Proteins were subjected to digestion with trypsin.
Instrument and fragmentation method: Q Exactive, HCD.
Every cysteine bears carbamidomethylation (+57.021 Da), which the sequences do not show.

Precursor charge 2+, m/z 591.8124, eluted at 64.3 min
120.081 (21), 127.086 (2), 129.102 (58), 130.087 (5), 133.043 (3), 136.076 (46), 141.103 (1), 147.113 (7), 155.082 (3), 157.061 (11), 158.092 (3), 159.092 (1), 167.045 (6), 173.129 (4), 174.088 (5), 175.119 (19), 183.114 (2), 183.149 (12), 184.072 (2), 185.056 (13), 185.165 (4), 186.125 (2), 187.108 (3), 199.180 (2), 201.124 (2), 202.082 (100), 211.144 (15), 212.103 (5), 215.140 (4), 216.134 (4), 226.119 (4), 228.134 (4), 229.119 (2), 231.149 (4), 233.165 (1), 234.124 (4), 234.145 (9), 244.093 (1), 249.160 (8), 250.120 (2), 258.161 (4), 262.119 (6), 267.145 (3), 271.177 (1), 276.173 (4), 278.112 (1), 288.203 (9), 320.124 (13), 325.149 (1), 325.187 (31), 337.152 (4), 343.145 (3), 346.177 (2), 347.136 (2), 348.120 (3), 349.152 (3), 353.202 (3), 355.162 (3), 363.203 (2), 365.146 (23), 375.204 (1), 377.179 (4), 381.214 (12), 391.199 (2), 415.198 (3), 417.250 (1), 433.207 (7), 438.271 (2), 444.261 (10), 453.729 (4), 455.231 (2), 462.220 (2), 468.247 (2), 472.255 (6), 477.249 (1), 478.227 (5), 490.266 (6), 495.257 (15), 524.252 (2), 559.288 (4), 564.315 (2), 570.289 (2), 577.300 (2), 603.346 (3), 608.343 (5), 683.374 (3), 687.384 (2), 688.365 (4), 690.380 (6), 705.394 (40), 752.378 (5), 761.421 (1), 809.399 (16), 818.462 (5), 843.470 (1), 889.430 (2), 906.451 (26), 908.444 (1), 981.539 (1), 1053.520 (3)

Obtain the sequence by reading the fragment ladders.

The precursor sits at m/z 591.8124 with charge 2+, so the neutral mass is 1181.610 Da.

The y-ion series, read from the C-terminus, with a start of 19.018 (water plus a proton):
y1 147.113: +128.095 = K
y2 234.145: +87.032 = S
y3 381.214: +147.069 = F
y4 495.257: +114.043 = N
y5 608.343: +113.086 = L/I
y6 705.394: +97.051 = P
y8 981.539: +276.145 = a gap (could be L/I + Y, in either order)
The whole peptide (MH+) lies 201.08 above the last y ion, matching a gap (could be N + S, in either order)

With a proton (1.007) as the starting point, the b ladder from the N-terminus reads:
b2 202.082: +201.075 = a gap (could be N + S, in either order)
b3 365.146: +163.064 = Y
b4 478.227: +113.081 = L/I
b6 688.365: +210.138 = a gap (could be L/I + P, in either order)

Partial sequence: (201.075 Da)YLPLNFSK. Each L may be isoleucine.

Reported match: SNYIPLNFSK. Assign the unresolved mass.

201.075: SN, 201.075 by calculation
Calculated mass 1181.608 Da; observed 1181.610 Da.

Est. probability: 0.99
Fragment matches: 202.082 [b(2)] | 129.102 [y(1)-H2O] | 136.076 [Y immonium] | 705.394 [y(6)] | 325.187 [PLN internal] | 365.146 [b(3)] | 120.081 [F immonium] | 495.257 [y(4)] | 211.144 [IP internal] | 185.056 [b(2)-NH3] | 381.214 [y(3)] | 183.149 [IP-CO internal] | 234.145 [y(2)] | 147.113 [y(1)] | 472.255 [PLNF internal] | 262.119 [NF internal] | 130.087 [y(1)-NH3] | 608.343 [y(5)] | 174.088 [a(2)] | 478.227 [b(4)] | 228.134 [LN internal] | 234.124 [NF-CO internal] | 688.365 [b(6)] | 337.152 [a(3)] | 216.134 [y(2)-H2O] | 559.288 [PLNFS internal] | 349.152 [NFS internal] | 348.120 [b(3)-NH3] | 353.202 [y(6)++] | 250.120 [NY-CO internal] | 363.203 [y(3)-H2O] | 184.072 [b(2)-H2O] | 687.384 [y(6)-H2O] | 391.199 [NYI internal] | 347.136 [b(3)-H2O] | 438.271 [IPLN internal] | 278.112 [NY internal] | 375.204 [LNF internal] | 477.249 [y(4)-H2O] | 981.539 [y(8)]